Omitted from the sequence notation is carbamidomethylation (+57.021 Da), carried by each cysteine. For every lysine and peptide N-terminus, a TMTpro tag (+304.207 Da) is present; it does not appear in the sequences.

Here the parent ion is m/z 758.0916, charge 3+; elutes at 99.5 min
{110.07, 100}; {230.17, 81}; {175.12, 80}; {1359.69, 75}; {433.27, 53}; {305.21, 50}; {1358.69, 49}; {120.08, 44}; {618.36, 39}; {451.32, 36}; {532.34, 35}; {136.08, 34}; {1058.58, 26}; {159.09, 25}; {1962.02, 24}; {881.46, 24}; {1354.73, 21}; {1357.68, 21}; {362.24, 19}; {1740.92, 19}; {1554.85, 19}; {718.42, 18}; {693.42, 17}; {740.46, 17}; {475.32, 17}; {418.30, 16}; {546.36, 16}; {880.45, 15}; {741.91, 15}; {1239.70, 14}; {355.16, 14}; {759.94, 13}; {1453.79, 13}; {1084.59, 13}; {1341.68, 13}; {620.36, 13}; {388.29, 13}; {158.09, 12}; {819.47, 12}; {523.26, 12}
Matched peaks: y1 +R 175.12, y7 1239.70, y7^2 620.36, y8 +D 1354.73, y9 +V 1453.79, y10 +T 1554.85, y11 +W 1740.92, b1 +G 362.24, b2 +A 433.27, b3 +V 532.34, b4 +W 718.42, b5 +T 819.47, y1-NH3 158.09, F immonium 120.08, W immonium 159.09, whole tag 305.21
Ranking:
1. GAVWTVDEVEFQKR | 0.99
Modified residues: only the fixed ones
Formula: C91[13C]14H164N22[15N]4O29
Matched intensity: 39%
Bonds covered: 8 of 13
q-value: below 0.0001
Source protein: Forkhead box protein P1 (FOXP1, Q9H334)
Location: 531-544
Species: Homo sapiens
Precursor neutral mass: 2271.253 Da

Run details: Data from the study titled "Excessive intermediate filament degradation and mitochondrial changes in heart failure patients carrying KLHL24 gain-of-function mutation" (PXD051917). Sample source (organism): Homo sapiens. Proteins were proteolysed with trypsin. Setup: Orbitrap Exploris 480, HCD.